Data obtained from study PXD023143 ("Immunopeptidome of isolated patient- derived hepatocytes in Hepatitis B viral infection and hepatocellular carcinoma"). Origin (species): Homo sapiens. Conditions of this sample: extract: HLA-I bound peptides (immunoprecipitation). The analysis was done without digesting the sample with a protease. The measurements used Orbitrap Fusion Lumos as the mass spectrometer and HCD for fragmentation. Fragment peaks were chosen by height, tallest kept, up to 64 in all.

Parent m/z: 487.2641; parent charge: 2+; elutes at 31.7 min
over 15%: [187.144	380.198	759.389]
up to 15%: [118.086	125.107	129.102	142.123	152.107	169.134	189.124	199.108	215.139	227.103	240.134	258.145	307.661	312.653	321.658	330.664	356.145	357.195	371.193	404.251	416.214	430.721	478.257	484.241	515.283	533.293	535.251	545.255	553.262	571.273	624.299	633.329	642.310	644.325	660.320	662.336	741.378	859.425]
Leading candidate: LTPEEKSAV
Match probability: 99%
Other possibilities: n/a
Modified residues: none | Chemical formula: C42H72N10O16 | Calculated mass: 972.5128 Da | Precursor error: +0.9 ppm | Taxon: Homo sapiens | Precursor neutral mass: 972.514 Da
Fragment annotation: y1 118.086 | y2 189.124 | y4 404.251 | y5 533.293 | y6 662.336 | y7 759.389 | y7++ 380.198 | y8++ 430.721 | b2 215.139 | y3-H2O 258.145 | y5-H2O 515.283 | y6-H2O 644.325 | y7-H2O 741.378 | y7-H2O++ 371.193 | a2 187.144 | parent-H2O++ 478.257 | TP internal 199.108 | PE internal 227.103 | PEE internal 356.145 | EKSA internal 416.214 | PEEK internal 484.241 | PEEKS internal 571.273 | PEEKSA internal 642.310